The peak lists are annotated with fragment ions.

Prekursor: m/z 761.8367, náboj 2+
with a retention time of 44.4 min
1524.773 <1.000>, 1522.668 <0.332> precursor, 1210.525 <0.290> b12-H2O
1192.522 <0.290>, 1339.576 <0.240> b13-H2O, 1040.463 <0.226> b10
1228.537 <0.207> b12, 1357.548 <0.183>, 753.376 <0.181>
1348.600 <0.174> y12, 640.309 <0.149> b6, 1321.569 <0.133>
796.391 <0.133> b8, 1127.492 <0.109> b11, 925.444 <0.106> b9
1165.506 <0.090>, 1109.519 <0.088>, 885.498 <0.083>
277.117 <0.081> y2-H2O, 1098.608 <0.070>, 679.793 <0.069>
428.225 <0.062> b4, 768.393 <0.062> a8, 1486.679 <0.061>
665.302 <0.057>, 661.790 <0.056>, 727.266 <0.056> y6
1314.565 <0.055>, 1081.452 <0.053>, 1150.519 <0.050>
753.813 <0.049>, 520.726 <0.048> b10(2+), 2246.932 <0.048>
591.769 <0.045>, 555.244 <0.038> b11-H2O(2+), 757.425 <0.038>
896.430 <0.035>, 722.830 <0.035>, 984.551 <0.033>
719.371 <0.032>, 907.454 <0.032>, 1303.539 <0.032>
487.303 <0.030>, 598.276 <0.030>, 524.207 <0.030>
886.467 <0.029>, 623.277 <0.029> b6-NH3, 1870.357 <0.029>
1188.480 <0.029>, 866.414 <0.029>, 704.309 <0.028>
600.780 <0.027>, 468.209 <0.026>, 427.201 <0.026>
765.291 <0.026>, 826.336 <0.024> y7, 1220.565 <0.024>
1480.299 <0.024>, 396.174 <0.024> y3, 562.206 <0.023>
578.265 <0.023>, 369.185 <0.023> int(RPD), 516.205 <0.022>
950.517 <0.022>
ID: SSPRPDGVEDSTEF
Probability: 0.99
PTMs: none
Molecular formula: C63H95N17O27
Calculated mass: 1521.6583 Da
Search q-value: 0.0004
Specificity: one end was not made by the enzyme
Stretches of unproven order: P3-R4, P5-D6, E13-F14

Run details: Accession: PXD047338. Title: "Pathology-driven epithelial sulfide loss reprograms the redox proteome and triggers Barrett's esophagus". Taxonomy: Homo sapiens. Sample conditions: material: esophageal biopsy. Digest: trypsin. These spectra were measured on timsTOF Pro 2.